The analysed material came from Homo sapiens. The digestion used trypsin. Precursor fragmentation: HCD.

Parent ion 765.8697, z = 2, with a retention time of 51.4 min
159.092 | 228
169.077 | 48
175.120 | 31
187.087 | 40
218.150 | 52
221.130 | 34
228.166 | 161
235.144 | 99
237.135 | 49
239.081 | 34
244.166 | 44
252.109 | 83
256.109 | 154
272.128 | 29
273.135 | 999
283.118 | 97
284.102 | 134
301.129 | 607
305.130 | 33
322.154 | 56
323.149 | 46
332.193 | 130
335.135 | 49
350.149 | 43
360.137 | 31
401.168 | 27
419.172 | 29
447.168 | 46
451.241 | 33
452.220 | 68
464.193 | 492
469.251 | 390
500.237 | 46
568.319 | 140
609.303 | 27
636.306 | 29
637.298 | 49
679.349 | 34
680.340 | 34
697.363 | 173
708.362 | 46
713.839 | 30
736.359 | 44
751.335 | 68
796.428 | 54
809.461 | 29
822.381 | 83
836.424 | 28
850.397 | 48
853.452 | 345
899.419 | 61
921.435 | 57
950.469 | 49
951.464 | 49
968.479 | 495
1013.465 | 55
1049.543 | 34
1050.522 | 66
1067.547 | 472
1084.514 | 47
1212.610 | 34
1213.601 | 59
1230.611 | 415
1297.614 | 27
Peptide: NWYVDGVEVHNAK
Confidence in the match: 99%
Elemental formula: C69H99N19O21; Monoisotopic mass: 1529.7263 Da; Cleavages seen: 10 of 12; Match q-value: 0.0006; Cleavage: one end was not made by the enzyme
Annotated peaks:
- 218.150: y2
- 332.193: y3
- 469.251: y4
- 568.319: y5
- 697.363: y6
- 796.428: y7
- 853.452: y8
- 968.479: y9
- 1067.547: y10
- 1230.611: y11
- 301.129: b2
- 464.193: b3
- 451.241: y4-H2O
- 452.220: y4-NH3
- 679.349: y6-H2O
- 680.340: y6-NH3
- 836.424: y8-NH3
- 950.469: y9-H2O
- 1049.543: y10-H2O
- 1050.522: y10-NH3
- 1212.610: y11-H2O
- 283.118: b2-H2O
- 284.102: b2-NH3
- 447.168: b3-NH3
- 273.135: a2
- 237.135: int(VH)
- 252.109: int(HN)
- 322.154: int(WY-CO)
- 323.149: int(HNA)
- 350.149: int(WY)
- 401.168: int(DGVE)
- 159.092: immonium W
- 951.464: y9-H2O 13C